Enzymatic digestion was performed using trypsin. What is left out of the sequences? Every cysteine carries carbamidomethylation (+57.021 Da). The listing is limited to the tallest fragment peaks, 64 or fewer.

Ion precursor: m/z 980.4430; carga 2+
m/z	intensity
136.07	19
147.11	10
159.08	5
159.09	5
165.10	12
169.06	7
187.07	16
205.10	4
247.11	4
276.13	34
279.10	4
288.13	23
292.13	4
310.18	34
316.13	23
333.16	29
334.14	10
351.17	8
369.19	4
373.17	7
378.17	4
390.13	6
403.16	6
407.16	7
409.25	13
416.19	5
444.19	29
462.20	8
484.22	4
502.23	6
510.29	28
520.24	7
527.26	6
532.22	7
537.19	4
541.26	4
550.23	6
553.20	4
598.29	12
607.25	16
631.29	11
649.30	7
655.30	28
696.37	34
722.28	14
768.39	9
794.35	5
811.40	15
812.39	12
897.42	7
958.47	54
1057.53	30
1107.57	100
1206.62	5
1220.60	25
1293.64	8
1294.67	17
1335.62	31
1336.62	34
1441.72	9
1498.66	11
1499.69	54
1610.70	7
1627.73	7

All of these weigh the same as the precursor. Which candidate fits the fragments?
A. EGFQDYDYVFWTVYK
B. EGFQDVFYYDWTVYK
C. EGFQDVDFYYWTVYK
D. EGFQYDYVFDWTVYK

D; EGFQYDYVFDWTVYK. For the b and y ions, the match counts are 9 for A, 9 for B, 8 for C and 13 for D.

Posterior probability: 0.99
Assigned peaks:
m/z 147.11: y1
m/z 310.18: y2
m/z 409.25: y3
m/z 510.29: y4
m/z 696.37: y5
m/z 811.40: y6
m/z 958.47: y7
m/z 1057.53: y8
m/z 1220.60: y9
m/z 1335.62: y10
m/z 187.07: b2
m/z 334.14: b3
m/z 462.20: b4
m/z 169.06: b2-H2O
m/z 316.13: b3-H2O
m/z 444.19: b4-H2O
m/z 607.25: b5-H2O
m/z 722.28: b6-H2O
m/z 159.08: a2
m/z 205.10: internal GF
m/z 276.13: internal FQ
m/z 279.10: internal YD
m/z 288.13: internal WT
m/z 292.13: internal QY
m/z 333.16: internal GFQ
m/z 378.17: internal DYV
m/z 403.16: internal DWT
m/z 407.16: internal QYD
m/z 502.23: internal DWTV
m/z 550.23: internal FDWT
m/z 159.09: imm(W)
m/z 1336.62: y10 iso1